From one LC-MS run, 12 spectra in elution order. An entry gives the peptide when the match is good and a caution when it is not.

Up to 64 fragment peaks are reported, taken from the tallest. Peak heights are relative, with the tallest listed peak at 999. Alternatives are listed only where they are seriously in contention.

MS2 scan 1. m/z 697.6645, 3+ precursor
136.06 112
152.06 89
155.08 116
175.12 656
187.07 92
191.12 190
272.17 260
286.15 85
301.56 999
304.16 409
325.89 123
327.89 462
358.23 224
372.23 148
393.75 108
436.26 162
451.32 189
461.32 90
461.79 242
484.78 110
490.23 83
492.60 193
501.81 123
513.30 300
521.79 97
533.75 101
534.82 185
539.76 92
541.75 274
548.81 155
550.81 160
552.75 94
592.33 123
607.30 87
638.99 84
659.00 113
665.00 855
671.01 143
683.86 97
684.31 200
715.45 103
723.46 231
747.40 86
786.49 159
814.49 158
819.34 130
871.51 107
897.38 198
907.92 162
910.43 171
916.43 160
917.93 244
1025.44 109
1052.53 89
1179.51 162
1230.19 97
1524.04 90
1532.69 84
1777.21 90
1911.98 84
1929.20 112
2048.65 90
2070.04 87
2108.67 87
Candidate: [+304.2071]-RGPGAAGPGASGS[+79.9663]GHGEER
How sure: good
Other candidates: none
PTMs: a TMTpro tag on the N-terminus and phosphorylation on S13
Intensity explained: 39%
Taxon: Mus musculus
Residues the ladder does not order: G2-A5, G12-S13, G14-H15, G16-E17
Fragment matches: precursor-H3PO4³⁺ at 665.00, y1 at 175.12, y2 at 304.16, b9²⁺ at 513.30, y6 at 684.31, y9-H3PO4 at 897.38, y13-H3PO4 at 1179.51, b7²⁺ at 436.26, a6 at 786.49, b6 at 814.49, b10²⁺ at 548.81, b5²⁺ at 372.23, b11²⁺ at 592.33, b8²⁺ at 484.78, y11-H3PO4 at 1025.44, b7 at 871.51, b14-H3PO4²⁺ at 683.86, b1 at 461.32, y2-H2O at 286.15, y18-H3PO4 at 1532.69, y4 at 490.23

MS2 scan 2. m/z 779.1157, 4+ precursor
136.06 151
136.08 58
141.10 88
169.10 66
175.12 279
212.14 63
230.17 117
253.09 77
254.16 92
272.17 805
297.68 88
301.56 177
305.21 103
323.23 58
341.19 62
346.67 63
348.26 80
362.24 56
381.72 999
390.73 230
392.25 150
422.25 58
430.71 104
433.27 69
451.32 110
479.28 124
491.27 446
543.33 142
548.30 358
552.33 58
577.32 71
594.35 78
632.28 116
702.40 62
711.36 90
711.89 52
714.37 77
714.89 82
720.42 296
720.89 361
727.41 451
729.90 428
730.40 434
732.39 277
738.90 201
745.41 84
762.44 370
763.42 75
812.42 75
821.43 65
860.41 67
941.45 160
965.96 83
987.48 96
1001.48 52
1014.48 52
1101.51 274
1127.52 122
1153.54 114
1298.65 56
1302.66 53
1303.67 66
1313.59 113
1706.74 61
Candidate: [+304.2071]-GADYTEPDSPREPPGGAHDPAPRS[+79.9663]PR
How sure: firm
Other candidates: none
PTMs: a TMTpro tag on the N-terminus and phosphorylation on S24
Intensity explained: 42%
Taxon: Mus musculus
Residues the ladder does not order: P7-D8, S9-G16, H18-D19, P20-A21, P22-S24
Fragment matches: y7-H3PO4²⁺ at 381.72, y2 at 272.17, y7-H3PO4 at 762.44, b3 at 548.30, y1 at 175.12, b6 at 941.45, b19²⁺ at 1127.52, b8 at 1153.54, y7²⁺ at 430.71, tag ion at 305.21, y2-H2O at 254.16, b4 at 711.36, y5-H3PO4²⁺ at 297.68, b16²⁺ at 965.96, y5-H3PO4 at 594.35, b5 at 812.42, b2 at 433.27, y7 at 860.41, y5²⁺ at 346.67, y3-H3PO4 at 341.19, PAPR internal at 422.25, immonium Y at 136.08, b1 at 362.24, b17²⁺ at 1001.48

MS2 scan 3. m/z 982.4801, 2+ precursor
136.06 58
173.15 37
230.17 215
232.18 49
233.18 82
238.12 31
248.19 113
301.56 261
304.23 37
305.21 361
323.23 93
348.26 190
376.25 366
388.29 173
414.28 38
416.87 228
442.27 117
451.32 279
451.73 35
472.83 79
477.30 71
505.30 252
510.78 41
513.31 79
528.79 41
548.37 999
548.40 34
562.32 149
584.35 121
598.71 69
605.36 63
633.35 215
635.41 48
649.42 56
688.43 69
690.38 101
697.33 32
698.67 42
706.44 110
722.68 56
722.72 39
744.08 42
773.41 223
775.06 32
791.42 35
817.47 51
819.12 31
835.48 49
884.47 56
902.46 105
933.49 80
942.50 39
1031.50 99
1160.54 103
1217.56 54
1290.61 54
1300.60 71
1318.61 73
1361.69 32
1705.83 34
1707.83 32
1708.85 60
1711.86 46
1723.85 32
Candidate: [+304.2071]-AEGAGT[+79.9663]EEEGTPK[+304.2071]
How sure: firm
Other candidates: none
PTMs: a TMTpro tag on the N-terminus, phosphorylation on T6 and a TMTpro tag on K13
Intensity explained: 60%
Taxon: Mus musculus
Residues the ladder does not order: T6-E8
Fragment matches: y2 at 548.37, b1 at 376.25, tag ion at 305.21, y1 at 451.32, b2 at 505.30, b6-H3PO4 at 773.41, b4 at 633.35, a1 at 348.26, b3 at 562.32, y4 at 706.44, b7-H3PO4 at 902.46, b9-H3PO4 at 1160.54, b5 at 690.38, b8-H3PO4 at 1031.50, precursor-H3PO4²⁺ at 933.49, b11-H3PO4 at 1318.61, a2 at 477.30, y4-H2O at 688.43, a4 at 605.36, y3 at 649.42, b10-H3PO4 at 1217.56, y5-H2O at 817.47, y5 at 835.48, y11-H3PO4 at 1361.69

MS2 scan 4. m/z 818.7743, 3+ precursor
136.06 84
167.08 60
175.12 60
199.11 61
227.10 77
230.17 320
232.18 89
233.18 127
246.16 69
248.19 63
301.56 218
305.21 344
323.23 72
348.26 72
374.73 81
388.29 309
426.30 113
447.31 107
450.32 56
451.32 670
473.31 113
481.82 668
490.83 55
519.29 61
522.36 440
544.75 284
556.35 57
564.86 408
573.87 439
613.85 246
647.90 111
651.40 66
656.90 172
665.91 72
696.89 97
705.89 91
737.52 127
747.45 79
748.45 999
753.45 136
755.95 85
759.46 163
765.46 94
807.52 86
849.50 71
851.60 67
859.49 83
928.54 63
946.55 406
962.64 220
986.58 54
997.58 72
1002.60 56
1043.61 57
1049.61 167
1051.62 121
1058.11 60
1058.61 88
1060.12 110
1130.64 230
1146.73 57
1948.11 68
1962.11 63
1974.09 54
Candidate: [+304.2071]-K[+304.2071]RS[+79.9663]PS[+79.9663]PSPTPEAK[+304.2071]
How sure: fair
Other candidates: [+304.2071]-K[+304.2071]RS[+79.9663]PSPS[+79.9663]PTPEAK[+304.2071] - speculative
Same sequence; the site is what is uncertain.
Taxon: Mus musculus
Fragment matches (first sequence): y4 at 748.45, y1 at 451.32, b3-H3PO4²⁺ at 481.82, y2 at 522.36, y6 at 946.55, tag ion at 305.21, b5-H3PO4²⁺ at 613.85, y8 at 1130.64, b3-H3PO4 at 962.64, b1 at 737.52, b2²⁺ at 447.31, b7-H3PO4²⁺ at 705.89, y4²⁺ at 374.73, PE internal at 227.10, y5 at 849.50, y3 at 651.40, y6-H2O at 928.54, PT internal at 199.11

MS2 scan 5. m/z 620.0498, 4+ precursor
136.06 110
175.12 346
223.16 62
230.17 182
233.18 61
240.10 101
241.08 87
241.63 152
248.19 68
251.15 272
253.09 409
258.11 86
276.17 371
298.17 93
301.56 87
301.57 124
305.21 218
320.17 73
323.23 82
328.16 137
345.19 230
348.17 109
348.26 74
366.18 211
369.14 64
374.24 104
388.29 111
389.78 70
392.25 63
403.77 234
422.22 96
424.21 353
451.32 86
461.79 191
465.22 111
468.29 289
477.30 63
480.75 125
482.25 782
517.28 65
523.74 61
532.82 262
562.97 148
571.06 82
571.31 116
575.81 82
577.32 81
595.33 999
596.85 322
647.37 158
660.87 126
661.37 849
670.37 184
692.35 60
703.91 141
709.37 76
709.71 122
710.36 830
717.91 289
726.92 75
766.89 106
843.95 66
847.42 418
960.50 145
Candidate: [+304.2071]-S[+79.9663]K[+304.2071]EEQELHDIHS[+79.9663]TR
How sure: firm
Other candidates: none
PTMs: a TMTpro tag on the N-terminus, phosphorylation on S1, a TMTpro tag on K2 and phosphorylation on S12
Intensity explained: 70%
Taxon: Mus musculus
Residues the ladder does not order: S1-E3, E4-E6, H8-S12
Fragment matches: y5-H3PO4 at 595.33, b6-H3PO4²⁺ at 661.37, b6²⁺ at 710.36, y4-H3PO4 at 482.25, y7-H3PO4 at 847.42, HD internal at 253.09, y2 at 276.17, y7-H3PO4²⁺ at 424.21, y1 at 175.12, b5-H3PO4²⁺ at 596.85, b7-H3PO4²⁺ at 717.91, b3-H3PO4²⁺ at 468.29, LH internal at 251.15, b4-H3PO4²⁺ at 532.82, b2-H3PO4²⁺ at 403.77, y3-H3PO4 at 345.19, tag ion at 305.21, LHD internal at 366.18, y4-H3PO4²⁺ at 241.63, y8-H3PO4 at 960.50, y8-H3PO4²⁺ at 480.75, b7²⁺ at 766.89, EQ-H2O internal at 240.10, y5-H3PO4²⁺ at 298.17, EQ internal at 258.11, b9-H3PO4²⁺ at 843.95, b3²⁺ at 517.28, LH-CO internal at 223.16

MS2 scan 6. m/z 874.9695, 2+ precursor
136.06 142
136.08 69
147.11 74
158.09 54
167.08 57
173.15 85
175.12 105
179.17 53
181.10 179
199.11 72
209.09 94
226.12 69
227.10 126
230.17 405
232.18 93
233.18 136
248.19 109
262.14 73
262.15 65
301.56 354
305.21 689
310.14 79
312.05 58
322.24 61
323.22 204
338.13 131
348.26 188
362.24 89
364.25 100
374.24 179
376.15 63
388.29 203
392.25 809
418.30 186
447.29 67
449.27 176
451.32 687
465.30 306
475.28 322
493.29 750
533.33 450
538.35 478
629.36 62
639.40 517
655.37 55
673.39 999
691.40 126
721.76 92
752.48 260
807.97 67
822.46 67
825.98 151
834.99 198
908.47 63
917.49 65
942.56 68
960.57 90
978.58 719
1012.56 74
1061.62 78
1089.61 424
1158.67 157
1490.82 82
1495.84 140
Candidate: [+304.2071]-STPT[+79.9663]PELTSK[+304.2071]
How sure: firm
Other candidates: none
PTMs: a TMTpro tag on the N-terminus, phosphorylation on T4 and a TMTpro tag on K10
Intensity explained: 58%
Taxon: Mus musculus
Residues the ladder does not order: P3-T4, P5-E6
Fragment matches: b4-H3PO4 at 673.39, b1 at 392.25, b2 at 493.29, y6 at 978.58, tag ion at 305.21, y1 at 451.32, y3 at 639.40, y2 at 538.35, b2-H2O at 475.28, a2 at 465.30, y4 at 752.48, TP-H2O internal at 181.10, y8-H3PO4 at 1158.67, precursor-H3PO4²⁺ at 825.98, PE internal at 227.10, a1 at 364.25, PE-H2O internal at 209.09, y6-H2O at 960.57, y7-H3PO4 at 1061.62, b7-H3PO4 at 1012.56, TP internal at 199.11

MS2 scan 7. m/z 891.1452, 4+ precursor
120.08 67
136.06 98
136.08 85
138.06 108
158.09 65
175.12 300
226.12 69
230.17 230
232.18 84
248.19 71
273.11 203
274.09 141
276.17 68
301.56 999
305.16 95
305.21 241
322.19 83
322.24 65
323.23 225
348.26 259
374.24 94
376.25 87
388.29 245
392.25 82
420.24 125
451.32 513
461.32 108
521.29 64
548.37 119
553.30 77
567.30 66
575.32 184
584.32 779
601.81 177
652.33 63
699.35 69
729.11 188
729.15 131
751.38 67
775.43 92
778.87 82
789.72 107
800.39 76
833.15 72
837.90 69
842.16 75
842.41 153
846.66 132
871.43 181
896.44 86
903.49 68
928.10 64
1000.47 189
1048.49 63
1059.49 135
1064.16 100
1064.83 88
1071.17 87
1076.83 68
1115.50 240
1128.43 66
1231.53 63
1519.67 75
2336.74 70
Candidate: [+304.2071]-RSPQGSSES[+79.9663]TSS[+79.9663]DK[+304.2071]EDDEATDYVFR
How sure: speculative
Other candidates: [+304.2071]-RSPQGSSES[+79.9663]TS[+79.9663]SDK[+304.2071]EDDEATDYVFR - speculative; [+304.2071]-RS[+79.9663]PQGSSESTSS[+79.9663]DK[+304.2071]EDDEATDYVFR - speculative; [+304.2071]-RS[+79.9663]PQGSSESTS[+79.9663]SDK[+304.2071]EDDEATDYVFR - speculative
Same sequence; the site is what is uncertain.
Fragment matches (first sequence): y4 at 584.32, y1 at 175.12, tag ion at 305.21, y9 at 1115.50, y8 at 1000.47, y7 at 871.43, b9-H3PO4²⁺ at 601.81, b1 at 461.32, y2-NH3 at 305.16, y12²⁺ at 896.44, immonium Y at 136.08, y2 at 322.19, y6 at 800.39, y5 at 699.35, immonium F at 120.08, b8²⁺ at 567.30, y1-NH3 at 158.09, b10-H3PO4²⁺ at 652.33

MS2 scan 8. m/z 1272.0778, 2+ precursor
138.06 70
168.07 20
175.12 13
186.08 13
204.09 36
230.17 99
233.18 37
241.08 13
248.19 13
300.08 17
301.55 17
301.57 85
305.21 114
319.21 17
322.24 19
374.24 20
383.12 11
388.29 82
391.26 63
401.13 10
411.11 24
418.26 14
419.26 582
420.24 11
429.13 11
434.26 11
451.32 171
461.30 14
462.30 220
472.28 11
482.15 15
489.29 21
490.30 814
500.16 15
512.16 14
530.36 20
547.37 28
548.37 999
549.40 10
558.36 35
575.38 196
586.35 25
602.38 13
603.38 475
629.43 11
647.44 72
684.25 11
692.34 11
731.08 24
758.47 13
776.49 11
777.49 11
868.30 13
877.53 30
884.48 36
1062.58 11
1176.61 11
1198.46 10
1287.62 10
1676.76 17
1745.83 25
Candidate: [+304.2071]-NAIPS[+79.9663]DSEADS[+79.9663]DTEVPK[+304.2071]
How sure: fair
Other candidates: [+304.2071]-NAIPSDS[+79.9663]EADS[+79.9663]DTEVPK[+304.2071] - speculative; [+304.2071]-NAIPS[+79.9663]DS[+79.9663]EADSDTEVPK[+304.2071] - speculative
Same sequence; the site is what is uncertain.
Taxon: Mus musculus
Fragment matches (first sequence): y2 at 548.37, b2 at 490.30, b1 at 419.26, b3 at 603.38, a2 at 462.30, a3 at 575.38, y1 at 451.32, tag ion at 305.21, y3 at 647.44, a1 at 391.26, b6-H3PO4 at 884.48, y5 at 877.53, b3-NH3 at 586.35, y2-H2O at 530.36, y4-H2O at 758.47, y8-H3PO4 at 1176.61, y3-H2O at 629.43, y4 at 776.49, b2-H2O at 472.28

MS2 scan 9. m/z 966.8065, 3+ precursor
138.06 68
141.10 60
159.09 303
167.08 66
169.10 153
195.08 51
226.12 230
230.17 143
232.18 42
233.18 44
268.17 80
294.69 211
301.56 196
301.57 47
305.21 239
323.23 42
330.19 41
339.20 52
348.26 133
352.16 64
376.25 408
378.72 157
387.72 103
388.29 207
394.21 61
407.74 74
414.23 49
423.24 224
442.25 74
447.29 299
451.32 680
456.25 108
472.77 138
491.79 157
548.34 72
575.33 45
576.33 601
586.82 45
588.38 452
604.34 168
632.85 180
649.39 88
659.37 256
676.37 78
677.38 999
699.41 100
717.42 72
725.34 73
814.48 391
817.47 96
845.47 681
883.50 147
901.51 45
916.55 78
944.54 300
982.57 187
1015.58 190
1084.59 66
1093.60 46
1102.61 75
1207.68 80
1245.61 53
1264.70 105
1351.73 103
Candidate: [+304.2071]-AAETPAVASC[+58.0055]WSGPQVS[+79.9663]PEHK[+304.2071]
How sure: good
Other candidates: none
Taxon: Mus musculus
Fragment matches: b4 at 677.38, b6 at 845.47, y1 at 451.32, b3 at 576.33, y2 at 588.38, b1 at 376.25, y4 at 814.48, immonium W at 159.09, b7 at 944.54, b2 at 447.29, b4-H2O at 659.37, tag ion at 305.21, PQ internal at 226.12, y2²⁺ at 294.69, b8 at 1015.58, y6-H3PO4 at 982.57, y9-H3PO4²⁺ at 632.85, y8-H3PO4²⁺ at 604.34, y6-H3PO4²⁺ at 491.79, PA internal at 169.10, y5-H3PO4 at 883.50, a1 at 348.26, y9-H3PO4 at 1264.70, y10-H3PO4 at 1351.73, y3-H2O at 699.41, a6 at 817.47, a4 at 649.39, y8-H3PO4 at 1207.68, PAV internal at 268.17, a7 at 916.55, y10-H3PO4²⁺ at 676.37, b9 at 1102.61, y5-H3PO4²⁺ at 442.25, y4²⁺ at 407.74, a3 at 548.34, y3 at 717.42, b9-H2O at 1084.59, PA-CO internal at 141.10, b10-H2O at 1245.61, PAVA internal at 339.20

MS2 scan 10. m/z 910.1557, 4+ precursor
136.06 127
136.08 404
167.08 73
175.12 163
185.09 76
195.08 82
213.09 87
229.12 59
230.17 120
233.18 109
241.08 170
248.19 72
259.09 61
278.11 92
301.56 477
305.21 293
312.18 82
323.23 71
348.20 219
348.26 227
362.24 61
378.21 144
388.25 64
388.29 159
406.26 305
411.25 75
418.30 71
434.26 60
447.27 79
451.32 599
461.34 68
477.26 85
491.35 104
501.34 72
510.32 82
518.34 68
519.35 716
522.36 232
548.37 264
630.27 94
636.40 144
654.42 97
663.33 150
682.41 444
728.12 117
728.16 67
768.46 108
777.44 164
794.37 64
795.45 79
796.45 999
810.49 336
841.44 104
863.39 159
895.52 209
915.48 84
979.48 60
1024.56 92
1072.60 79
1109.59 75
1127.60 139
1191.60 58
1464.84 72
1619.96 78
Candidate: [+304.2071]-TLYNVEEEDNTPSTHFS[+79.9663]PPSS[+79.9663]PSM[+15.9949]VVHR
How sure: tentative
Other candidates: [+304.2071]-TLYNVEEEDNT[+79.9663]PSTHFSPPSS[+79.9663]PSM[+15.9949]VVHR - speculative; [+304.2071]-TLYNVEEEDNTPSTHFS[+79.9663]PPS[+79.9663]SPSM[+15.9949]VVHR - speculative; [+304.2071]-TLYNVEEEDNTPST[+79.9663]HFSPPSS[+79.9663]PSM[+15.9949]VVHR - speculative
Same sequence; the site is what is uncertain.
Fragment matches (first sequence): b4 at 796.45, b2 at 519.35, b3 at 682.41, immonium Y at 136.08, b1 at 406.26, tag ion at 305.21, b5 at 895.52, y7-CH4SO at 777.44, y1 at 175.12, a4 at 768.46, y7 at 841.44, a2 at 491.35, a3 at 654.42, b6 at 1024.56, y2 at 312.18, y4 at 510.32, y3 at 411.25, b2-H2O at 501.34, y11-H3PO4 at 1191.60

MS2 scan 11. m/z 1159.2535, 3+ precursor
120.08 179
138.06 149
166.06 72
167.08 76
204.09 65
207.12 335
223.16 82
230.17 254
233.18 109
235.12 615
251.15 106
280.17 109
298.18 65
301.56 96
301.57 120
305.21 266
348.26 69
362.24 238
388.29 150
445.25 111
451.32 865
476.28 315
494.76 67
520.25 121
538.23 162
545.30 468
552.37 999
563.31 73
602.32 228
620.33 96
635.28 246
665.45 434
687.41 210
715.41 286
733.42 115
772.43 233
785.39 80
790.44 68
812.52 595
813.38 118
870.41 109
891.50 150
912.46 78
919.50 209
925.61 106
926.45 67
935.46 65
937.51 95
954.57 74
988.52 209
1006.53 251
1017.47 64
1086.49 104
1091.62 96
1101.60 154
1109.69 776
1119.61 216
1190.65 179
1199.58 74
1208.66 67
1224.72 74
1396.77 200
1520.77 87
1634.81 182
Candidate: [+304.2071]-GNS[+79.9663]GLGFSIAGGTDNPHIGDDPSIFITK[+304.2071]
How sure: firm
Other candidates: none
PTMs: a TMTpro tag on the N-terminus, phosphorylation on S3 and a TMTpro tag on K28
Intensity explained: 76%
Residues the ladder does not order: S3-L5, S8-I18, G19-D20, P22-S23
Fragment matches: y2 at 552.37, y1 at 451.32, y7 at 1109.69, PH internal at 235.12, y4 at 812.52, b3-H3PO4 at 545.30, y3 at 665.45, PH-CO internal at 207.12, b2 at 476.28, b5-H3PO4 at 715.41, tag ion at 305.21, b8-H3PO4 at 1006.53, PHIGDD internal at 635.28, b1 at 362.24, b6-H3PO4 at 772.43, b4-H3PO4 at 602.32, b9-H3PO4 at 1119.61, b7-H3PO4 at 919.50, y10 at 1396.77, b15-H3PO4 at 1634.81, b10-H3PO4 at 1190.65, immonium F at 120.08, PHIGD internal at 520.25, b5 at 813.38, PSIF internal at 445.25, b6 at 870.41, PSI-H2O internal at 280.17, HI internal at 251.15, y5 at 925.61, b8-H2O at 1086.49, b14-H3PO4 at 1520.77, HI-CO internal at 223.16, a5 at 785.39, y8 at 1224.72, b9-H2O at 1199.58, PSI internal at 298.18, b7 at 1017.47

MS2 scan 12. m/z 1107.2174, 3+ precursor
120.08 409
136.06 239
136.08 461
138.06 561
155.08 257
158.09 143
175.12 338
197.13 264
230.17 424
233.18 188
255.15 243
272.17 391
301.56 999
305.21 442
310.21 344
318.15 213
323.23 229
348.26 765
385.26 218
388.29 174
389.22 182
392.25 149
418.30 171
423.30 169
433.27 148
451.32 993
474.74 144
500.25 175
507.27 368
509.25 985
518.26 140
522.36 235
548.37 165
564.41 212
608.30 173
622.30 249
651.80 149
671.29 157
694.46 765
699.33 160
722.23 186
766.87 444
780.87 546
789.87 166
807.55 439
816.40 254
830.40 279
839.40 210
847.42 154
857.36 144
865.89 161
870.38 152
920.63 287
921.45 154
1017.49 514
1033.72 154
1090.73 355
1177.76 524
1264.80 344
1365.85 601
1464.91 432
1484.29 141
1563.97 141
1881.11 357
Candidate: [+304.2071]-SDSRS[+79.9663]ES[+79.9663]PEPGYVVTSSGLLLPVLLPR
How sure: tentative
Other candidates: [+304.2071]-SDS[+79.9663]RSES[+79.9663]PEPGYVVTSSGLLLPVLLPR - tentative
Same sequence; the site is what is uncertain.
Taxon: Mus musculus
Fragment matches (first sequence): y6 at 694.46, y13 at 1365.85, y11 at 1177.76, immonium Y at 136.08, tag ion at 305.21, y7 at 807.55, y14 at 1464.91, y2 at 272.17, b2 at 507.27, y18 at 1881.11, y10 at 1090.73, y12 at 1264.80, LPV internal at 310.21, y1 at 175.12, y8 at 920.63, y2-NH3 at 255.15, y3 at 385.26, PGY internal at 318.15, LLPV internal at 423.30, b9-H3PO4²⁺ at 671.29, y9 at 1033.72, b1 at 392.25, b6-H3PO4²⁺ at 474.74, y1-NH3 at 158.09, y15 at 1563.97

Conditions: The biological material was derived from Mus musculus. Sample details: material: brain. Peptides were generated by digestion with trypsin. Run on Q Exactive HF, fragmented with HCD.